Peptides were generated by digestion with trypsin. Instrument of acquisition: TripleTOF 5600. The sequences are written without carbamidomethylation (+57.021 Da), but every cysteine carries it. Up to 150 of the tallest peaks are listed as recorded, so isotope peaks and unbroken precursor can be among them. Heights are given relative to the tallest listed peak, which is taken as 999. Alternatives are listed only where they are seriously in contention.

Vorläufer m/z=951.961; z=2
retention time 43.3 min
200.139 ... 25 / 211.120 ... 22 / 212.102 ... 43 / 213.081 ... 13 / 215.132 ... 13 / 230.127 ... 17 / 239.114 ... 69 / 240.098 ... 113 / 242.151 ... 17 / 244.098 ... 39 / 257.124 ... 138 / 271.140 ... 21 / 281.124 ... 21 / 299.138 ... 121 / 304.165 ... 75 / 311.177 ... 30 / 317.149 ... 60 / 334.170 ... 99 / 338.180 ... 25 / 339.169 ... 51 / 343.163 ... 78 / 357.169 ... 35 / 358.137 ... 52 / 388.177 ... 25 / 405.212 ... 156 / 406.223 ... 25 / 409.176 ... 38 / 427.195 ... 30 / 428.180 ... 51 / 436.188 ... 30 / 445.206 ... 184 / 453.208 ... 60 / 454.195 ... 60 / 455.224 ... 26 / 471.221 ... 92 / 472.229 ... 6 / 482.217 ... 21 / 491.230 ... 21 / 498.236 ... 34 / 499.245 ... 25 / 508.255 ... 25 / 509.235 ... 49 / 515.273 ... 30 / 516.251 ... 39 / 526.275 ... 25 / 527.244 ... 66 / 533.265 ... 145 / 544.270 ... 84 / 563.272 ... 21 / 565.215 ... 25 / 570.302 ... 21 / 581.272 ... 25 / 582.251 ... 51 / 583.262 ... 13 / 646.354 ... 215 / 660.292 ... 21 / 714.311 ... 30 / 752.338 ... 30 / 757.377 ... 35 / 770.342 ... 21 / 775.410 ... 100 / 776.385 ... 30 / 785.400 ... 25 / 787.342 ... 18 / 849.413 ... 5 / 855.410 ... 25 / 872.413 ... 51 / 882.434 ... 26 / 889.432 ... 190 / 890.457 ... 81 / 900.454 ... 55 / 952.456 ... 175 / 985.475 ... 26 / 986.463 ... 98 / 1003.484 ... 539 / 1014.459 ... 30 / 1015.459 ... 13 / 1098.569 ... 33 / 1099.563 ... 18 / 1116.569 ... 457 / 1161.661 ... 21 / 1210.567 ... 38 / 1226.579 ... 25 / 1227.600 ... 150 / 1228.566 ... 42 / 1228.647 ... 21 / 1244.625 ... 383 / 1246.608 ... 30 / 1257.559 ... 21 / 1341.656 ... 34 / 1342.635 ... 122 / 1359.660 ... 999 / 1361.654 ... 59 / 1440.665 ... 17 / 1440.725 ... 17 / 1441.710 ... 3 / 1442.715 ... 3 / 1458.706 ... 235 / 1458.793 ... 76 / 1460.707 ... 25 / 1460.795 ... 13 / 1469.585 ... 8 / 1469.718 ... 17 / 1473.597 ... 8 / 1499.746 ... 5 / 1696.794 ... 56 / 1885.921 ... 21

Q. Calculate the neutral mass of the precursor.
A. Neutral mass = 2 × (m/z − 1.00728) = 1901.907 Da.

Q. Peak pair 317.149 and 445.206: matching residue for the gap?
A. Here the gap is 128.057, a match for glutamine (Q) with its residue mass of 128.059.

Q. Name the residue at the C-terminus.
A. Arginine (R).

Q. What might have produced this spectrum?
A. STQQVDQLNNELQTER
Probability: 99%
Close rivals: nothing close

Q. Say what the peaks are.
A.
1359.66	y11
1003.48	y8
1116.57	y9
1244.63	y10
1458.71	y12
646.35	y5
889.43	y7
445.21	b4
405.21	y3
1227.60	y10-NH3
533.27	y4
257.12	internal-QQ
1342.64	y11-NH3
299.14	b3-H2O
775.41	y6
986.46	y8-NH3
471.22	internal-QQVD
544.27	b5
343.16	internal-QVD
304.17	y2
527.24	b5-NH3
317.15	b3
1696.79	y14-H2O
900.45	b8
358.14	internal-NNE
872.41	y7-NH3
428.18	b4-NH3
516.25	y4-NH3
757.38	y6-H2O
1341.66	y11-H2O
1098.57	y9-H2O
427.20	b4-H2O
882.43	b8-H2O
985.48	y8-H2O
388.18	y3-NH3
770.34	b7-NH3
1257.56	b11
1099.56	y9-H2O 13C
242.15	internal-QL
1440.73	y12-H2O
472.23	internal-QQVD 13C
849.41	y14-NH3 2+
1441.71	y12-NH3
1442.72	y12-NH3 13C

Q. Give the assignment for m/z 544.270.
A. The m/z 544.270 peak is b5, meaning the first 5 residues (STQQV), charge 1+.